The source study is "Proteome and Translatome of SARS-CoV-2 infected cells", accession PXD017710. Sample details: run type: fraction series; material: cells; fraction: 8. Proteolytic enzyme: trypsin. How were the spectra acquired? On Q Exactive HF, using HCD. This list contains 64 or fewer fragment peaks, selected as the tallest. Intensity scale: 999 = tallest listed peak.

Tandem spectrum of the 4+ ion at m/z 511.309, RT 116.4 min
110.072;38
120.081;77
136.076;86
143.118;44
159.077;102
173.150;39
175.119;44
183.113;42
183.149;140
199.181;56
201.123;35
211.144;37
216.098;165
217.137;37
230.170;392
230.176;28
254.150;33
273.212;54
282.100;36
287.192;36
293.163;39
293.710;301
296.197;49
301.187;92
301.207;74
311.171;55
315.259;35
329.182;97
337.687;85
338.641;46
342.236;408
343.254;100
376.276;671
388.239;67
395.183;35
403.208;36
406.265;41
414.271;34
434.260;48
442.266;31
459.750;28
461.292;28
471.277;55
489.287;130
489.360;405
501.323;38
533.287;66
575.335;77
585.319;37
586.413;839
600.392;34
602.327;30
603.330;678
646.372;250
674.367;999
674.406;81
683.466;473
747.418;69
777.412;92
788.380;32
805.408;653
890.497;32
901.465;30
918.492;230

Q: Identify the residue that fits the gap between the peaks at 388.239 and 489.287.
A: The match is threonine (T): gap 101.048, residue mass 101.048.

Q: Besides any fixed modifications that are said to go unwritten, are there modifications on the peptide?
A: Reportable modification: yes; a TMT 6/10/11-plex tag on the N-terminus and a TMT 6/10/11-plex tag on K16.

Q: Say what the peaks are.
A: y(1) +K(+229.16) at 376.276; y(2) +L at 489.360; y(3) +P at 586.413; y(3)++ at 293.710; y(4) +P at 683.466; y(4)++ at 342.236; b(1) +(+229.16)-A at 301.207; b(2) +S at 388.239; b(3) +T at 489.287; b(4) +N at 603.330; b(5) +A at 674.367; b(6) +M at 805.408; b(7) +L at 918.492; b(3)-H2O at 471.277; b(4)-H2O at 585.319; b(6)-NH3 at 788.380; b(7)-NH3 at 901.465; a(1) at 273.212; a(3) at 461.292; a(4) at 575.335; a(6) at 777.412; a(7) at 890.497; int. SA at 159.077; int. IS-H2O at 183.113; int. LP-CO at 183.149; int. IS at 201.123; int. LP at 211.144; int. TN at 216.098; int. ISAG at 329.182; tag ion at 230.170

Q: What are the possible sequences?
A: (+229.16)-ASTNAMLISAGLPPLK(+229.16)
Match confidence: 99%
Likely interfering peptide: (+229.16)-LPAYLTIQMVR/3 at m/z 511.97, with y(1) at 175.119; y(4) at 533.287; y(5) at 646.372; b(4) at 674.406; y(6) at 747.418